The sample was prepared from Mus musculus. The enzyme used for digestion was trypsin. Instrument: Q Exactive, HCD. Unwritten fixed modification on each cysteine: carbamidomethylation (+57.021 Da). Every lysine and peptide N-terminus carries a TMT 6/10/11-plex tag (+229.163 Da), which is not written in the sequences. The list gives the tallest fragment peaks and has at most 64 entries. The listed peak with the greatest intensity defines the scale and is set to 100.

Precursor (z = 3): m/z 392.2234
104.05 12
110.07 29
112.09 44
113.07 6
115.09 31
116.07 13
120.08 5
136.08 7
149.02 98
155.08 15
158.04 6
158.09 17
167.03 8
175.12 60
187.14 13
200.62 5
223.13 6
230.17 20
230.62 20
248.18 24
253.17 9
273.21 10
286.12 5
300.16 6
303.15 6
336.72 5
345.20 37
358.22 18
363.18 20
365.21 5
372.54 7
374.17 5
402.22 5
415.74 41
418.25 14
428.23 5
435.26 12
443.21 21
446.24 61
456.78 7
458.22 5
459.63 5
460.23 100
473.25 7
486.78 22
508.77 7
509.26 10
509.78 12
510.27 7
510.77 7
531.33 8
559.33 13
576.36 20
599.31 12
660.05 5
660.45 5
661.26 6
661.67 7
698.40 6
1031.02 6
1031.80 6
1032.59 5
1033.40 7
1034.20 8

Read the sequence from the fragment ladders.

With a charge of 3+, the precursor at m/z 392.2234 amounts to 1173.648 Da as a neutral molecule.

Starting from water plus a proton (19.018), the y series reads from the C-terminus:
y1 175.12: +156.10 = R
y3 363.18: +188.06 = possibly G + M, or S + T (order not shown)
y4 460.23: +97.05 = P
Taking the last y ion from MH+ leaves 714.43 = an unassigned stretch

b series from the N-terminal end, starting value H+ (1.007):
b1 345.20: +344.19 = D with the terminal +229.16
b2 446.24: +101.04 = T
b3 559.33: +113.09 = L/I

Given the precursor mass, the b ion at 559.33 and the y ion at 460.23 break bonds that are 156.10 apart: R

That gives DTLRP{188.06}R; these steps do not settle the rest. Read L as L or I.

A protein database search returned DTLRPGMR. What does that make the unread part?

The gap of 188.06 is GM, calculated 188.062.
Calculated mass 1173.649 Da; observed 1173.648 Da.

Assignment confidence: 99%
Fragment matches: immonium M at 104.05, immonium R-NH3 at 112.09, int PG at 155.08, y1-NH3+ at 158.09, y1+ at 175.12, cleaved tag at 230.17, y4++ at 230.62, int PGM at 286.12, y5-NH3++ at 300.16, b1+ at 345.20, b4++ at 358.22, y3+ at 363.18, y6++ at 365.21, y7++ at 415.74, a2+ at 418.25, b2-H2O+ at 428.23, b6++ at 435.26, y4-NH3+ at 443.21, b2+ at 446.24, y4+ at 460.23, a3+ at 531.33, b3+ at 559.33, y5-NH3+ at 599.31, b4-NH3+ at 698.40